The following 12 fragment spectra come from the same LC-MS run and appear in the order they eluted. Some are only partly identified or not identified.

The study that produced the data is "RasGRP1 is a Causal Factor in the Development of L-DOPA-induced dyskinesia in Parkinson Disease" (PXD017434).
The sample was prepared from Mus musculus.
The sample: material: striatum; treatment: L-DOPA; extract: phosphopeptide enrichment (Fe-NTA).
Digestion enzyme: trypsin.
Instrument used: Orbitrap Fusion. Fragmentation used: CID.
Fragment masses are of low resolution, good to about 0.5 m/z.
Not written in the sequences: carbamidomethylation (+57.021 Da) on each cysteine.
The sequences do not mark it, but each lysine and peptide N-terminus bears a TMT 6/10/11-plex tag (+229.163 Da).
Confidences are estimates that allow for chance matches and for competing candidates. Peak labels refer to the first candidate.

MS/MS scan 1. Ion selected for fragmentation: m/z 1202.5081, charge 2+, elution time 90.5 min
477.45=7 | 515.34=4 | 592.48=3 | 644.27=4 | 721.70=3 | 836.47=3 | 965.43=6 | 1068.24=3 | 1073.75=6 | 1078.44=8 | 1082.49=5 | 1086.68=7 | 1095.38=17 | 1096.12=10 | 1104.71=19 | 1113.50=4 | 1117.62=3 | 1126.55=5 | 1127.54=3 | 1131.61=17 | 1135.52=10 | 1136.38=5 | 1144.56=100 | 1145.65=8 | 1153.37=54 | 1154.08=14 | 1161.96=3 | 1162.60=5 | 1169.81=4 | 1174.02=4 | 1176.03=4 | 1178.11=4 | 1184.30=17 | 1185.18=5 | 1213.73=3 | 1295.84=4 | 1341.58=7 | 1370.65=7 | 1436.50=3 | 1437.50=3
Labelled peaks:
y_2 +TK: 477.45
y_3 +D: 592.48
y_5 +DE: 836.47
y_6 +E: 965.43
y_7 +I: 1078.44
y_8-NH3: 1162.60
b_3-H3PO4: 515.34
b_4-H3PO4: 644.27
b_10-H3PO4: 1341.58
a_7: 1096.12
precursor-H3PO4^2: 1153.37
First choice: ESS(ph)ES(ph)TNTTIEDEDTK
Reliability: 0.15
Other candidates: ESS(ph)ESTNTT(ph)IEDEDTK, probability 0.15; ES(ph)SES(ph)TNTTIEDEDTK, probability 0.10; ES(ph)SESTNTT(ph)IEDEDTK, probability 0.10
The fragments leave the site open.

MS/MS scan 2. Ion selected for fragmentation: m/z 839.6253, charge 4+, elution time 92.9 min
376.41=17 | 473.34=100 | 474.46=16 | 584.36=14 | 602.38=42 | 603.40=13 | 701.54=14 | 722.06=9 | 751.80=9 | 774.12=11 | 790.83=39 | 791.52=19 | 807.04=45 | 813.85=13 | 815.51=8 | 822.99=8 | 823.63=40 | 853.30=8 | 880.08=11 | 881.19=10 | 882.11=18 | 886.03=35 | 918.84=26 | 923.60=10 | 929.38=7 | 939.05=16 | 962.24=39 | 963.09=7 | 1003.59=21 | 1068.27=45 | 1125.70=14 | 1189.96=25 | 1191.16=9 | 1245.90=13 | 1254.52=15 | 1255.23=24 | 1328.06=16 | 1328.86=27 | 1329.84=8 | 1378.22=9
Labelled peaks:
y_1 +K: 376.41
y_2 +P: 473.34
y_3 +E: 602.38
y_4 +V: 701.54
y_21^3: 923.60
b_14^2: 939.05
b_15^2 +E: 1003.59
b_16^2 +E: 1068.27
b_17^2 +D: 1125.70
b_18^2 +E: 1189.96
b_19^2 +E: 1254.52
b_20^2 +M(ox): 1328.06
y_3-H2O: 584.36
y_12-H2O^2: 853.30
b_21-H3PO4^2: 1328.86
y_19^2 or b_19-H2O^2: 1245.90
precursor-H3PO4^4: 815.51
y_2 13C: 474.46
y_3 13C: 603.40
First choice: ETQT(ph)PLATHQSEEDEEDEEM(ox)VEPK
Reliability: 0.60
Other candidates: ET(ph)QTPLATHQSEEDEEDEEM(ox)VEPK, probability 0.15; ETQTPLATHQS(ph)EEDEEDEEM(ox)VEPK, probability 0.15; ETQTPLAT(ph)HQSEEDEEDEEM(ox)VEPK, probability 0.10
The fragments leave the site open.
Protein: Cytoplasmic dynein 1 intermediate chain 1 (Dync1i1, O88485)

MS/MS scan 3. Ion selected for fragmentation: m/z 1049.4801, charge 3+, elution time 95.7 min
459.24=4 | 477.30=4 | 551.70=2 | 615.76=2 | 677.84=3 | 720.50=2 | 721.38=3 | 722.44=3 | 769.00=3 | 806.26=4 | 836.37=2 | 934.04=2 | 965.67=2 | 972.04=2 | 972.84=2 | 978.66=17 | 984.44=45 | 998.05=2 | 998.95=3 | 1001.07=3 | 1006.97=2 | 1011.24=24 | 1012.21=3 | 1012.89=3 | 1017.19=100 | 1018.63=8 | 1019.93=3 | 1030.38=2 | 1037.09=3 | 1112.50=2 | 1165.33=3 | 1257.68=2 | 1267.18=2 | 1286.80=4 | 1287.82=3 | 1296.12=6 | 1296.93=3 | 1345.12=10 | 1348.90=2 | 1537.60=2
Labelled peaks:
y_2 +TK: 477.30
y_4 +ED: 721.38
y_5 +D: 836.37
b_2 +ND: 459.24
b_12^2: 934.04
b_13^2 +T: 984.44
b_19-H3PO4^2: 1286.80
precursor-H3PO4^3: 1017.19
First choice: NDGVKES(ph)SES(ph)TNTTIEDEDTK
Reliability: 0.20
Other candidates: NDGVKESS(ph)ES(ph)TNTTIEDEDTK, probability 0.20; NDGVKES(ph)SEST(ph)NTTIEDEDTK, probability 0.10; NDGVKESS(ph)EST(ph)NTTIEDEDTK, probability 0.10
The fragments leave the site open.

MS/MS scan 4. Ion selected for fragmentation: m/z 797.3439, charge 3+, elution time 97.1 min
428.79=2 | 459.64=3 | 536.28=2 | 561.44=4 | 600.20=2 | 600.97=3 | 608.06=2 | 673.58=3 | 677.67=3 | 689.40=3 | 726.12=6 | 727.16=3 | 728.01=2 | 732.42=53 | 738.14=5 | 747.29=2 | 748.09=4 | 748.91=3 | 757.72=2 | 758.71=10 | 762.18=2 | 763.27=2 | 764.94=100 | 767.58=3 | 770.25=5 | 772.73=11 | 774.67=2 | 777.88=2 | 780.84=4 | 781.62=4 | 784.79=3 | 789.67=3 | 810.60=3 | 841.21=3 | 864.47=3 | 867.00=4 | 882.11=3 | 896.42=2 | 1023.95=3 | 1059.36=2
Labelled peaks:
y_4: 732.42
y_8^2: 600.97
b_3 +DTD: 561.44
b_6-H3PO4: 864.47
b_12-H3PO4^2: 780.84
precursor-H3PO4^3: 764.94
First choice: DTDAYS(ph)DLS(ph)DGEKEAR
Reliability: 0.65
Other candidates: DT(ph)DAYSDLS(ph)DGEKEAR, probability 0.15; DTDAY(ph)SDLS(ph)DGEKEAR, probability 0.10
The fragments leave the site open.
Protein: Protein FAM131B (Fam131b, Q3TY60)

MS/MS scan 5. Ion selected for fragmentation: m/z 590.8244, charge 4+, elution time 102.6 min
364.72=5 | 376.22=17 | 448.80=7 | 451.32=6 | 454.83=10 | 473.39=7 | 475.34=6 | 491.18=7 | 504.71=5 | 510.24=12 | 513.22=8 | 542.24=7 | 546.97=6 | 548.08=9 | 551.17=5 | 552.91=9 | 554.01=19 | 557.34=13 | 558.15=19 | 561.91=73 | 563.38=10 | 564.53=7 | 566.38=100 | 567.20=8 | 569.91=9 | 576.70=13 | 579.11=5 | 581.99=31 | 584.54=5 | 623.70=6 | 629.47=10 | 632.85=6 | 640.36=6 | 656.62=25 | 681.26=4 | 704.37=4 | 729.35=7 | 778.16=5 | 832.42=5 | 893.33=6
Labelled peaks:
y_1 +K: 376.22
y_2 +V: 475.34
y_7^2: 632.85
y_8^3 +P: 454.83
y_11^3 +TLS(ph): 581.99
b_6: 832.42
b_10^2: 778.16
b_7-H3PO4^2: 451.32
precursor-H3PO4^4: 566.38
First choice: AMDATLS(ph)PTKTETVK
Reliability: 0.90
Other candidates: AMDAT(ph)LSPTKTETVK, probability 0.05
The fragments leave the site open.
Formula: C91[13C]12H178N20[15N]3O34PS | Calculated monoisotopic mass: 2359.2679 Da | Error: +0.3 ppm | Protein: Microtubule-actin cross-linking factor 1, isoforms 1/2/3/4 (Macf1, Q9QXZ0) | Residues the ladder does not order: A1-A4, T5-L6, T9-K10, T11-T13

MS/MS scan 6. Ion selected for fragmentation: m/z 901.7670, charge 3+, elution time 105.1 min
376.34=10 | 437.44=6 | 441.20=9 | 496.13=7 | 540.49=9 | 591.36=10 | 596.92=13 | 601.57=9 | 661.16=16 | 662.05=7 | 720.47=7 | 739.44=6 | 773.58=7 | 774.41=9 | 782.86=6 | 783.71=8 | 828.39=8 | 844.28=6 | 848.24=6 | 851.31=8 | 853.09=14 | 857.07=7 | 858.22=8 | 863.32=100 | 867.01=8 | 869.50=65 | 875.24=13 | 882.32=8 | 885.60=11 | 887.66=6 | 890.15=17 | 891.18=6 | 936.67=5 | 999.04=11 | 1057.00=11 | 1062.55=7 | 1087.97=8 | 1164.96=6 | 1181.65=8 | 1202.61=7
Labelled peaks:
y_1 +K: 376.34
y_3 +SQ: 591.36
y_4 +E: 720.47
b_6^2: 441.20
b_8^2 +AQ: 540.49
b_9^2 +L: 596.92
b_10^2 +E: 661.16
b_14^2: 875.24
b_17^2 +SFE: 1057.00
y_14-H3PO4^2: 863.32
b_8-NH3: 1062.55
b_12-H3PO4^2: 739.44
b_13-H3PO4^2: 782.86
precursor-H3PO4^3: 869.50
First choice: IPDSTHAQLESS(ph)SSSFESQK
Reliability: 0.45
Other candidates: IPDSTHAQLES(ph)SSSSFESQK, probability 0.30; IPDSTHAQLESSS(ph)SSFESQK, probability 0.10; IPDSTHAQLESSSS(ph)SFESQK, probability 0.05
The fragments leave the site open.
Protein: Regulating synaptic membrane exocytosis protein 2 (Rims2, Q9EQZ7)

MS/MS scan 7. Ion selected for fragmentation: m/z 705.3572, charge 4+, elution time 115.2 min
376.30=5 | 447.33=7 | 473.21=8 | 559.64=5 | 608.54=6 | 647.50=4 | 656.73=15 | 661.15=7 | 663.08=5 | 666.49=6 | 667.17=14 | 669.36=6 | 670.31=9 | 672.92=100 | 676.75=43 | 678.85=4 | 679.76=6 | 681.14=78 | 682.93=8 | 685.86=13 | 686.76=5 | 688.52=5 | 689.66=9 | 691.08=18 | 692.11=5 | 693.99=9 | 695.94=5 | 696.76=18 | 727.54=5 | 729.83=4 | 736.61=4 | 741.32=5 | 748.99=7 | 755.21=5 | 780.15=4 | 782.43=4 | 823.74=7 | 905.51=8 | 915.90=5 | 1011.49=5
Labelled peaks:
y_1 +K: 376.30
y_2 +A: 447.33
y_9^2: 691.08
y_10^2 +T: 741.32
b_13^2: 905.51
b_15^2 +PD: 1011.49
First choice: NVIIWGNHSSTQY(ph)PDVNHAK
Reliability: 0.55
Other candidates: NVIIWGNHSS(ph)TQYPDVNHAK, probability 0.10; NVIIWGNHSST(ph)QYPDVNHAK, probability 0.10; NVIIWGNHS(ph)STQYPDVNHAK, probability 0.10
The fragments leave the site open.
Protein: Malate dehydrogenase, cytoplasmic (Mdh1, P14152)

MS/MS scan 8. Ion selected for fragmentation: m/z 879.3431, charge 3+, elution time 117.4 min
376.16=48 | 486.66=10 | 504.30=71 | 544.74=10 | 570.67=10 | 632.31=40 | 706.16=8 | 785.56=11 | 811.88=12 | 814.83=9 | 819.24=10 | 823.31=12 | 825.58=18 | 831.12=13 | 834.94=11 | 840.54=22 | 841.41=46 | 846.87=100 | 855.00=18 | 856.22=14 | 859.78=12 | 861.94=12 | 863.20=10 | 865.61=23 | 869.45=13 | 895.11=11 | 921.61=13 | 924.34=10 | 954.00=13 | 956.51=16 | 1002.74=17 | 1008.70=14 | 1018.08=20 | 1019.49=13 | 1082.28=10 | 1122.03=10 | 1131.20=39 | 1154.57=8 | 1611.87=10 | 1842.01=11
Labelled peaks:
y_1 +K: 376.16
y_2 +Q: 504.30
y_3 +Q: 632.31
y_7^2: 570.67
y_11^2: 840.54
b_6: 956.51
b_13^2: 921.61
b_14^2 +Y: 1002.74
b_16^2 +QQ: 1131.20
b_12-H3PO4^2: 814.83
b_12-H2O^2: 855.00
b_15-H3PO4^2: 1018.08
b_16-H3PO4^2: 1082.28
b_16-H2O^2: 1122.03
b_14-H3PO4^2 or y_13-H2O^2: 954.00
precursor-H3PO4^3: 846.87
First choice: SLDS(ph)DES(ph)EDEDDDYQQK
Reliability: 0.65
Other candidates: S(ph)LDSDES(ph)EDEDDDYQQK, probability 0.30; S(ph)LDS(ph)DESEDEDDDYQQK, probability 0.05
The fragments leave the site open.
Protein: 28 kDa heat- and acid-stable phosphoprotein (Pdap1, Q3UHX2)

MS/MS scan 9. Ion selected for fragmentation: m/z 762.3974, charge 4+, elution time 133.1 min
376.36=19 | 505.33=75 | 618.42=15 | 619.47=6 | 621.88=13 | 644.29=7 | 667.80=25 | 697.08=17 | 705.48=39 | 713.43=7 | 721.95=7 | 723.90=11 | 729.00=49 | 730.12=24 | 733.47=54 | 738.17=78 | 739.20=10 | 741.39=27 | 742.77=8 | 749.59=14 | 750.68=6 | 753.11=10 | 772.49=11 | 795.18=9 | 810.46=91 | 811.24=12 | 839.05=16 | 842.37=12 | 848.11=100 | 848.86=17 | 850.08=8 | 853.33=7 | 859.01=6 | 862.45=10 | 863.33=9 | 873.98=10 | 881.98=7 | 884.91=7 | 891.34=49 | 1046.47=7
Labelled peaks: no ion series assigned
First choice: no peptide assigned

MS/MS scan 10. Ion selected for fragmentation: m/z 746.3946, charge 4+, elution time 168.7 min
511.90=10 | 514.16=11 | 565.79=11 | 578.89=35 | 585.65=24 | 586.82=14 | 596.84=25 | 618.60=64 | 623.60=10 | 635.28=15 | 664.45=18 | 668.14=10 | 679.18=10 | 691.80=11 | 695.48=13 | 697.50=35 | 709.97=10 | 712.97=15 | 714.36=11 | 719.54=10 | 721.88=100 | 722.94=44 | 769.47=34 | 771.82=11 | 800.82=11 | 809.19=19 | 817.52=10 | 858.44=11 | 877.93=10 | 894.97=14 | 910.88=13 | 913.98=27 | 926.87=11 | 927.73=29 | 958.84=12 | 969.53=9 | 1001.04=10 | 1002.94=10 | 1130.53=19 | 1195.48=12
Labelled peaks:
y_7: 769.47
y_10 +PPS(ph): 1130.53
y_10^2: 565.79
y_12^2 +LK: 800.82
y_14^2 +LI: 913.98
b_7^2: 514.16
b_8^2 +E: 578.89
b_9^2 +L: 635.28
b_10^2 +I: 691.80
b_12^3 +LK: 618.60
y_11-H3PO4^2: 695.48
b_13-H3PO4^2 or b_12^2: 926.87
precursor-H3PO4^4: 721.88
First choice: RAS(ph)GQAFELILKPPS(ph)PISEAPR
Reliability: 0.60

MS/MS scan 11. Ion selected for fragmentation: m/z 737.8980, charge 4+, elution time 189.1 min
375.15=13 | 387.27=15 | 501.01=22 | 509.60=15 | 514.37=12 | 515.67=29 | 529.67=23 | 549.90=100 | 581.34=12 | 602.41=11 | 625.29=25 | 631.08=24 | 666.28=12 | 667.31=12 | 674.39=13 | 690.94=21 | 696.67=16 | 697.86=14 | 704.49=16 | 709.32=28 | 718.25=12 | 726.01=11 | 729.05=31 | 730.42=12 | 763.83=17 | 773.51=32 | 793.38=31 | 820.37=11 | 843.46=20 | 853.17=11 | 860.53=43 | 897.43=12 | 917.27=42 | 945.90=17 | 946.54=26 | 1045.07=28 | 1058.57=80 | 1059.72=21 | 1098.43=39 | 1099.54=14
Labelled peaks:
y_3 +SLR: 375.15
y_6 +STS(ph): 730.42
y_7 +L: 843.46
y_10 +PSA: 1098.43
y_10^2: 549.90
y_18^2: 945.90
b_4: 674.39
b_5 +V: 773.51
b_6 +S: 860.53
b_8 +PT: 1058.57
y_5-H2O: 625.29
b_16-H2O^2: 917.27
y_17^2 or y_8-NH3: 897.43
b_8 13C: 1059.72
y_10 13C: 1099.54
First choice: TPVFVSPTPPPPPPPLPSALSTS(ph)SLR
Reliability: 0.30
Other candidates: TPVFVSPTPPPPPPPLPSALS(ph)TSSLR, probability 0.25; TPVFVSPTPPPPPPPLPSALSTSS(ph)LR, probability 0.15; TPVFVSPTPPPPPPPLPSALST(ph)SSLR, probability 0.15
The fragments leave the site open.
Protein: Actin-binding protein WASF1 (Wasf1, Q8R5H6)

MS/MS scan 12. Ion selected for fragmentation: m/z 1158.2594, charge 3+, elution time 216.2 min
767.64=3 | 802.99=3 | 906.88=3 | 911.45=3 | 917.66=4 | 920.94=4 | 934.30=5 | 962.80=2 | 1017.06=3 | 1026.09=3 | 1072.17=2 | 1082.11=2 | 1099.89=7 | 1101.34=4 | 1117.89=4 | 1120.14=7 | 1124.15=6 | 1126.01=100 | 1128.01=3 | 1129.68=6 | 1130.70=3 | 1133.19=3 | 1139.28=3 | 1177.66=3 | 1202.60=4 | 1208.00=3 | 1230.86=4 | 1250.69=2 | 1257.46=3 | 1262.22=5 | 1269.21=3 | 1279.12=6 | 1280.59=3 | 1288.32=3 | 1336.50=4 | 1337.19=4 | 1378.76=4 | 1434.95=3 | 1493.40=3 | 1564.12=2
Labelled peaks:
y_6: 917.66
y_9 +TLV: 1230.86
b_8: 1177.66
y_17-H3PO4^2: 1099.89
b_13-H3PO4^2: 911.45
precursor-H3PO4^3: 1126.01
First choice: DVNNFDQDFT(ph)REEPILTLVDEAIIK
Reliability: 0.70
Other candidates: DVNNFDQDFTREEPILT(ph)LVDEAIIK, probability 0.15
The fragments leave the site open.
Protein: Protein kinase C epsilon type (Prkce, P16054)